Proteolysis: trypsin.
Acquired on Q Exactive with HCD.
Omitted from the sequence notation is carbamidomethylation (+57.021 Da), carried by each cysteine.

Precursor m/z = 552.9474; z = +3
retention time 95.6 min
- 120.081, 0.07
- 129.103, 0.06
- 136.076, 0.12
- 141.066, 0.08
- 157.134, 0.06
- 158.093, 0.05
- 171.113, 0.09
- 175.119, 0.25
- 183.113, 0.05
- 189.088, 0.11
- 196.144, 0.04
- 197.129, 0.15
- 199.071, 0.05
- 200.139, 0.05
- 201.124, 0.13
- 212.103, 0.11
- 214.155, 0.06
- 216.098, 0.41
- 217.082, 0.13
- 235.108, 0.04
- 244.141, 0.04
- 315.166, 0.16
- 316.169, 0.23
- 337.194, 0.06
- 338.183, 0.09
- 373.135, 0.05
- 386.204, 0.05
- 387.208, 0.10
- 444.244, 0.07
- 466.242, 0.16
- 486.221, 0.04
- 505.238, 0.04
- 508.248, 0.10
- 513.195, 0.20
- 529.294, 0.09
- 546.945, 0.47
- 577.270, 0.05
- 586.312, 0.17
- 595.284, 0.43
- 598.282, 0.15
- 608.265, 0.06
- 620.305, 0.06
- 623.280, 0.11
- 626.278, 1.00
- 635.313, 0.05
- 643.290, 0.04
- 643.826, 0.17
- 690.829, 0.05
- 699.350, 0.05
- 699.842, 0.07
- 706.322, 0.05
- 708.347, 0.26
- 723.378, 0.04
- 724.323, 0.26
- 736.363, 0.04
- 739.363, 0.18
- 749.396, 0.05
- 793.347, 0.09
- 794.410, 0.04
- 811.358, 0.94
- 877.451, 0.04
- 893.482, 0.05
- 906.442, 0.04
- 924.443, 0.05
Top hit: QLEDNGIQADRLER
How sure: 90%
Error: -1.4 ppm | Intensity explained: 19% | Backbone bonds with an ion: 5 of 13 | Neutral mass: 1655.820 Da
Peak annotations:
- 120.081, 0.07 unassigned
- 129.103, 0.06 unassigned
- 136.076, 0.12 unassigned
- 141.066, 0.08 unassigned
- 157.134, 0.06 unassigned
- 158.093, 0.05 y(1)-NH3
- 171.113, 0.09 unassigned
- 175.119, 0.25 y(1)
- 183.113, 0.05 unassigned
- 189.088, 0.11 unassigned
- 196.144, 0.04 unassigned
- 197.129, 0.15 unassigned
- 199.071, 0.05 unassigned
- 200.139, 0.05 unassigned
- 201.124, 0.13 unassigned
- 212.103, 0.11 unassigned
- 214.155, 0.06 a(2)
- 216.098, 0.41 unassigned
- 217.082, 0.13 unassigned
- 235.108, 0.04 unassigned
- 244.141, 0.04 unassigned
- 315.166, 0.16 unassigned
- 316.169, 0.23 unassigned
- 337.194, 0.06 unassigned
- 338.183, 0.09 unassigned
- 373.135, 0.05 unassigned
- 386.204, 0.05 unassigned
- 387.208, 0.10 unassigned
- 444.244, 0.07 unassigned
- 466.242, 0.16 unassigned
- 486.221, 0.04 b(4)
- 505.238, 0.04 unassigned
- 508.248, 0.10 unassigned
- 513.195, 0.20 unassigned
- 529.294, 0.09 y(9)^2
- 546.945, 0.47 p-H2O^3
- 577.270, 0.05 unassigned
- 586.312, 0.17 y(10)^2
- 595.284, 0.43 unassigned
- 598.282, 0.15 unassigned
- 608.265, 0.06 unassigned
- 620.305, 0.06 unassigned
- 623.280, 0.11 unassigned
- 626.278, 1.00 unassigned
- 635.313, 0.05 y(11)-NH3^2
- 643.290, 0.04 unassigned
- 643.826, 0.17 y(11)^2
- 690.829, 0.05 unassigned
- 699.350, 0.05 unassigned
- 699.842, 0.07 unassigned
- 706.322, 0.05 unassigned
- 708.347, 0.26 y(12)^2
- 723.378, 0.04 unassigned
- 724.323, 0.26 unassigned
- 736.363, 0.04 unassigned
- 739.363, 0.18 unassigned
- 749.396, 0.05 unassigned
- 793.347, 0.09 unassigned
- 794.410, 0.04 unassigned
- 811.358, 0.94 unassigned
- 877.451, 0.04 unassigned
- 893.482, 0.05 unassigned
- 906.442, 0.04 unassigned
- 924.443, 0.05 unassigned